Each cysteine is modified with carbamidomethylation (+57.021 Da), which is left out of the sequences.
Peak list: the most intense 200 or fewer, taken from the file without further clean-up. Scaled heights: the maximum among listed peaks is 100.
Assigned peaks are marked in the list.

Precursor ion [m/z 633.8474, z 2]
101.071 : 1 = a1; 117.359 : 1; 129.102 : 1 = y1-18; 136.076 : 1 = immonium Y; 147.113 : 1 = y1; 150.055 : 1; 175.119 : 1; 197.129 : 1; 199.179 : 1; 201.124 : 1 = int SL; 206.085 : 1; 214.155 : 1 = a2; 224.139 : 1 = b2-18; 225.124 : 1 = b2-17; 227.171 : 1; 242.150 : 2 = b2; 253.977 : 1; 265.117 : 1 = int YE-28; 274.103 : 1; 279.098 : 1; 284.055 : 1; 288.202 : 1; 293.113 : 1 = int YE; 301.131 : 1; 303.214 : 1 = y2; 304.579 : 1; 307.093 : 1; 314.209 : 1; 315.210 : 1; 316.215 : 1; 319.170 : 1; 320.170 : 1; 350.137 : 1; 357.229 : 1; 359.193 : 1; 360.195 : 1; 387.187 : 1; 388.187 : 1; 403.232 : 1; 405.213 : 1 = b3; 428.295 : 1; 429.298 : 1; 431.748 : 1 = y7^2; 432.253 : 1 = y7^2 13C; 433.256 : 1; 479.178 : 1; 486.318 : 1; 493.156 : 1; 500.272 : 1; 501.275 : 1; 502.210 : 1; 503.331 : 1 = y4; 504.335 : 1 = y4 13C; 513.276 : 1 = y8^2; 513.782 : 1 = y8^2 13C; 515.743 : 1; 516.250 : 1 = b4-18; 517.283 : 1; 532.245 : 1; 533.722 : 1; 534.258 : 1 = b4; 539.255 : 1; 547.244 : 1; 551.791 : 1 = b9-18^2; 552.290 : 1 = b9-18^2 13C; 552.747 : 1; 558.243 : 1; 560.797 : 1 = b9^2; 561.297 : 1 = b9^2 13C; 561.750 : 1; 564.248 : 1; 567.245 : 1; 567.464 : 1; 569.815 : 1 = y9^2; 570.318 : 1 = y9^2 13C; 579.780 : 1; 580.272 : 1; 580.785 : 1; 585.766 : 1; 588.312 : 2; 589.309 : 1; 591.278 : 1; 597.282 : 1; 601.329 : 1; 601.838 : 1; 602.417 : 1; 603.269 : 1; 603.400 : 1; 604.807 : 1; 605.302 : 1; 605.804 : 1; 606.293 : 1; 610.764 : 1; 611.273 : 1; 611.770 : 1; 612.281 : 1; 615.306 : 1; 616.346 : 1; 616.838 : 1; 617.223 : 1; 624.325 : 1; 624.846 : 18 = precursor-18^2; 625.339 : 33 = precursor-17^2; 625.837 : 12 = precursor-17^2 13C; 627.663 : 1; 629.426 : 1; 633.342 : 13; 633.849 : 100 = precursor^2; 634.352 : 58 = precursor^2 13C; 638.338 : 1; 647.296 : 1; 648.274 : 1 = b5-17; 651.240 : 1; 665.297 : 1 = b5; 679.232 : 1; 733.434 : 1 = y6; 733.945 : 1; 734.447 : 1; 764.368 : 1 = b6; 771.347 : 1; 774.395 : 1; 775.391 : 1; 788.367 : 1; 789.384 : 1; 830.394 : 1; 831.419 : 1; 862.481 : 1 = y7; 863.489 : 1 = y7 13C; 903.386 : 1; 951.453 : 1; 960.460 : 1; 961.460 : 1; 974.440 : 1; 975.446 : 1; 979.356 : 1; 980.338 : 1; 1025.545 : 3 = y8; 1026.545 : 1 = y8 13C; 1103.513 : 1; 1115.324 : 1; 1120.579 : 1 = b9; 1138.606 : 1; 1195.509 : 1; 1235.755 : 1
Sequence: QLYEMVSLRK (confidence 0.99)
Mass error: +0.0 ppm

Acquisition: The sample: run type: standard. Fragmentation: HCD. Origin: chemical peptide synthesis.